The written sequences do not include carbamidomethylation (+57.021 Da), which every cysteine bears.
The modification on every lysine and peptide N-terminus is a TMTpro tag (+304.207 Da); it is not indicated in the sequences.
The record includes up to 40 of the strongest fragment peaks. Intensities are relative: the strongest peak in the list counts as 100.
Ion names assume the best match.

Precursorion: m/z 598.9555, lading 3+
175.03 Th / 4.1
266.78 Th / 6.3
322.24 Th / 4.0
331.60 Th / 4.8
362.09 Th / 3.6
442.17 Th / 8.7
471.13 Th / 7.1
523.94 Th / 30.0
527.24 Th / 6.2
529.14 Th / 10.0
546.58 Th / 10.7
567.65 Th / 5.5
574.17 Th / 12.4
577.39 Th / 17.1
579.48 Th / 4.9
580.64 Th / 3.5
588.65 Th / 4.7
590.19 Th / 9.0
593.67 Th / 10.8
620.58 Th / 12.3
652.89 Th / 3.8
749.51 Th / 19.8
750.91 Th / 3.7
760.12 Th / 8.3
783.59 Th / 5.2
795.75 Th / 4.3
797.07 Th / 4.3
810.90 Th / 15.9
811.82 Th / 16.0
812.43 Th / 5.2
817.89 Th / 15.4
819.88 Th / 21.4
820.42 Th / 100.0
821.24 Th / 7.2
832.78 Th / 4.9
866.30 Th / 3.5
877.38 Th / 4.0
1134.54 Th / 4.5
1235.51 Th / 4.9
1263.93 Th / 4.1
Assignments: y5(2+) at 266.78 | y10(2+) at 523.94 | y11(2+) +E at 588.65 | y12(2+) +E at 652.89 | b3 +GEE at 620.58 | b4 +E at 749.51 | b5 +A at 820.42 | b6 +G at 877.38 | b8 +QE at 1134.54 | b13(2+) at 810.90 | y11-H2O(2+) at 579.48 | b5 iso1 at 821.24
Leading candidate: GEEEAGQEEGGSRR (99%)
Monoisotopic mass: 1793.8465 Da; Mass error: -1.0 ppm; Explained intensity: 49%; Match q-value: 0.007; Observed mass: 1793.845 Da; Order taken from the database: G1-E2, Q7-E8, G10-R13

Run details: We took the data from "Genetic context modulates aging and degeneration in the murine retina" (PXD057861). The origin of the sample is Mus musculus. Proteomics part of a multi-omics study of retinal aging across nine genetically diverse mouse strains (C57BL/6J, 129S1/SvImJ, NZO/HlLtJ, WSB/EiJ, CAST/EiJ, PWK/PhJ, NOD/ShiLtJ, A/J, BALB/cJ) at 4, 12 and 18+ months in both sexes. Retinal samples were randomized into TMTpro 16-plex multiplexes with a pooled carrier channel, so each run mixes strains and ages. Conditions of this sample: material: retina; mixed conditions: nine mouse strains at 4, 12 and 18 months, both sexes, plus pooled carrier channel. Digested with trypsin. Recorded with CID fragmentation (instrument: Orbitrap Eclipse). Fragment m/z values are accurate only to about 0.5.